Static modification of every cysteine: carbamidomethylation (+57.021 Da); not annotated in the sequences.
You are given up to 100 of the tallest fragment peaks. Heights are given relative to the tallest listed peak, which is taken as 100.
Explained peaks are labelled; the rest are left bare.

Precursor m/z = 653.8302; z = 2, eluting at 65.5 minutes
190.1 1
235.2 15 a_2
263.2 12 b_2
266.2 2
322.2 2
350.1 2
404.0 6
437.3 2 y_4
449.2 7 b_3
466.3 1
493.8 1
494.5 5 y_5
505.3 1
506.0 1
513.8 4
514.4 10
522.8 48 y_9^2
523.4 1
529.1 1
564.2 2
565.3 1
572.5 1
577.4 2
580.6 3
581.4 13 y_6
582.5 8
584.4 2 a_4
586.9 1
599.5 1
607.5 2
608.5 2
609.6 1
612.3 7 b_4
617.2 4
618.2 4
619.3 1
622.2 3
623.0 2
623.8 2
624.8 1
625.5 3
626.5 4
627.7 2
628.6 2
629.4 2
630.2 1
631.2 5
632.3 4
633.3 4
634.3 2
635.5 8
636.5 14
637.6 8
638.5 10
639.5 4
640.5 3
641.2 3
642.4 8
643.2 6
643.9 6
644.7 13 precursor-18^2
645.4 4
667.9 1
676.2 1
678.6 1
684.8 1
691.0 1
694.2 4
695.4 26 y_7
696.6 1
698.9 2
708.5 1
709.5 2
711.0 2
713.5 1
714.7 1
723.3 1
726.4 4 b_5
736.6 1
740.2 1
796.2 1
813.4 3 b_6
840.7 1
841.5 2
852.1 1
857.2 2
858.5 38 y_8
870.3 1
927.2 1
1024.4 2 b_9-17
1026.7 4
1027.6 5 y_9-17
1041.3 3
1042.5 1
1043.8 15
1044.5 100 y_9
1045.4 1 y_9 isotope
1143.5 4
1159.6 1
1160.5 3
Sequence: YVWYNSGGNLK(+6.02) (99%)
Elemental formula: C55[13C]6H85N15O17
Calculated monoisotopic mass: 1305.6449 Da
Precursor error: +0.7 ppm
Share of listed intensity explained: 56%
Backbone bonds with an ion: 6 of 10
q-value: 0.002
Protein match: Transcription initiation factor IIE subunit beta (TFA2, P36145)
Location: 243-253
Taxon: Saccharomyces cerevisiae
Neutral mass: 1305.646 Da
Residues the ladder does not order: Y1-V2, G8-K11

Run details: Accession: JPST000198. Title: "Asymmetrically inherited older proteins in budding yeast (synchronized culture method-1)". Sample species: Saccharomyces cerevisiae. Conditions of this sample: material: daughter cells; treatment: alpha-factor synchronization; time: one cell cycle after G1 release; fraction: fraction 21. The protein sample was treated with trypsin for digestion. The mass spectrometer used for acquisition was LTQ Orbitrap. Fragments were measured at unit resolution, so match them within 0.5 m/z.